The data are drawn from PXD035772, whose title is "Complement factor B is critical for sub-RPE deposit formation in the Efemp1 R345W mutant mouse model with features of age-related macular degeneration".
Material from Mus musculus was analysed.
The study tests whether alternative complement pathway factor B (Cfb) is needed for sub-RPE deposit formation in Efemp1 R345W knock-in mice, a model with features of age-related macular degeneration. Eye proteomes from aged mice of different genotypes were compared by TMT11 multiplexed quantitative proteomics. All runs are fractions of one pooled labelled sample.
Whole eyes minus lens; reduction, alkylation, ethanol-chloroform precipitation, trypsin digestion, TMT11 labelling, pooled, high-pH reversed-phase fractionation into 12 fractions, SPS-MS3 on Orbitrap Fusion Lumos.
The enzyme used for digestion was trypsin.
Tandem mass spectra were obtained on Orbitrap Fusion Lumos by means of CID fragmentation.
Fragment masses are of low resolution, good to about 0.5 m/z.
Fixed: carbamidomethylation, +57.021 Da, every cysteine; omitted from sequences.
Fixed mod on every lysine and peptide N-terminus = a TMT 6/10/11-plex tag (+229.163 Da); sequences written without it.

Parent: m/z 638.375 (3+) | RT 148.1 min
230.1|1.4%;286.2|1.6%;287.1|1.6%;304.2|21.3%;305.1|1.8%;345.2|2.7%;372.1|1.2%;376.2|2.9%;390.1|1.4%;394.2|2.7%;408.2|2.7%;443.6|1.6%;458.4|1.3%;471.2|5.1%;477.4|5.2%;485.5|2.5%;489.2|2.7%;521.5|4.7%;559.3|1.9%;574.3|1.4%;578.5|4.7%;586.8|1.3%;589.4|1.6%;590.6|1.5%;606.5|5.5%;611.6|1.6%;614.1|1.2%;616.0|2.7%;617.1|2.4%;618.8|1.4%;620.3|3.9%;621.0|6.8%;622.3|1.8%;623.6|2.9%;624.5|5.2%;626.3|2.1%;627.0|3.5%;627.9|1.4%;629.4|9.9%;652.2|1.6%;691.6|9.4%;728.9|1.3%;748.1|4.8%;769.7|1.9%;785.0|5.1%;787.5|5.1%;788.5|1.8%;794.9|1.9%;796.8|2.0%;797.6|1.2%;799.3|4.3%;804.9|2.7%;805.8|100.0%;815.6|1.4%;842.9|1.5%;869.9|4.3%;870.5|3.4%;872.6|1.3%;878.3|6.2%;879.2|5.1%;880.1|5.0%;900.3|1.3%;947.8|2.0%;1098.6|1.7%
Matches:
1) DLKPENLLLDER [85%]
2) DIKPENLLLDER [10%]
These differ only by I and L, which have the same mass.
PTMs: only the fixed ones
Molecular formula: C79[13C]8H147N19[15N]2O26
Share of listed intensity explained: 53%
Backbone bonds with an ion: 7 of 11
Precursor neutral mass: 1912.103 Da
Assigned peaks (first sequence):
b10++	805.8
y2+	304.2
b8++	691.6
y11++	785.0
a3+	787.5
b9++	748.1
b6++	578.5
b5++	521.5
b1+	345.2
b3++	408.2